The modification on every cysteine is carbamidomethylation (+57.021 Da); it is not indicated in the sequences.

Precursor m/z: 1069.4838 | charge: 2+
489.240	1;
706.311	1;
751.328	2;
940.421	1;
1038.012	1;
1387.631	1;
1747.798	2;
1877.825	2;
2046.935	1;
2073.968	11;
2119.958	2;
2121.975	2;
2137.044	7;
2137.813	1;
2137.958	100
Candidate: M(+15.99)IQ(+0.98)VFDGEKGYFDQMGQK 60%
Precursor neutral mass: 2136.953 Da
Annotation:
489.240	b4
706.311	y6
751.328	b6
1387.631	y12
1877.825	y16

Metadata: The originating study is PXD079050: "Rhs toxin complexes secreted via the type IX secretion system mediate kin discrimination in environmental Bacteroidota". Sample source (organism): Chryseobacterium nematophagum. Recorded for this sample: material: culture supernatant (secreted proteins); genotype: wild type; time: overnight culture; extract: TCA precipitation. Proteins were subjected to digestion with trypsin. Instrument = timsTOF HT.